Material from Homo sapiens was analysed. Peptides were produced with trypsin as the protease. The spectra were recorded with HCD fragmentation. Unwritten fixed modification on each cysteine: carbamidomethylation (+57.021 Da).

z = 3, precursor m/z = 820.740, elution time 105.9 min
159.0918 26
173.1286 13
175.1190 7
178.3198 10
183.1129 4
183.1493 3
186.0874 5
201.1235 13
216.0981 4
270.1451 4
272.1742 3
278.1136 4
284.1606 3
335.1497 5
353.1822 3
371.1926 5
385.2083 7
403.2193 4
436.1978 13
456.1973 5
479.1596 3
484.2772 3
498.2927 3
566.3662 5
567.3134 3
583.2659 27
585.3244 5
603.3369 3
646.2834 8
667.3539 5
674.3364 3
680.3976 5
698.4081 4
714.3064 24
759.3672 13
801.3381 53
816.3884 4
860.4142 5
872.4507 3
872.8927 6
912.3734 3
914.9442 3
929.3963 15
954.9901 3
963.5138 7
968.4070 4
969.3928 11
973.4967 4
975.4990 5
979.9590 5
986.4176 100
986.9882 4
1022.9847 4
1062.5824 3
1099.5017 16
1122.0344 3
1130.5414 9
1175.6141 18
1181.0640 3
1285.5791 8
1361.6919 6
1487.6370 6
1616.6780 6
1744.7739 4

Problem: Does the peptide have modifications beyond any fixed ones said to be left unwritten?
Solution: None to report.

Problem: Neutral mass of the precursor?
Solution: In daltons, 2459.198, from (m/z − 1.00728) × 3.

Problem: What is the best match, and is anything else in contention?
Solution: VTSTLTIKESDWLGQSMFTCR
Match confidence: 0.99
Alternative assignments: none found

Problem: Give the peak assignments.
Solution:
* 159.0918 = imm. W
* 173.1286 = a2
* 175.1190 = y1
* 183.1129 = b2-H2O
* 186.0874 = int GQ
* 201.1235 = b2
* 216.0981 = int QS
* 270.1451 = b3-H2O
* 335.1497 = y2
* 371.1926 = b4-H2O
* 403.2193 = int TSTL
* 436.1978 = y3
* 456.1973 = y7-H2O(2+)
* 484.2772 = b5-H2O
* 583.2659 = y4
* 585.3244 = b6-H2O
* 603.3369 = b6
* 698.4081 = b7-H2O
* 714.3064 = y5
* 801.3381 = y6
* 872.8927 = y14(2+)
* 912.3734 = y7-NH3
* 929.3963 = y7
* 968.4070 = y8-H2O
* 969.3928 = y8-NH3
* 979.9590 = y16(2+)
* 986.4176 = y8
* 1099.5017 = y9
* 1122.0344 = y19-NH3(2+)
* 1130.5414 = y19(2+)
* 1175.6141 = b11
* 1181.0640 = y20(2+)
* 1285.5791 = y10
* 1361.6919 = b12
* 1487.6370 = y12
* 1616.6780 = y13
* 1744.7739 = y14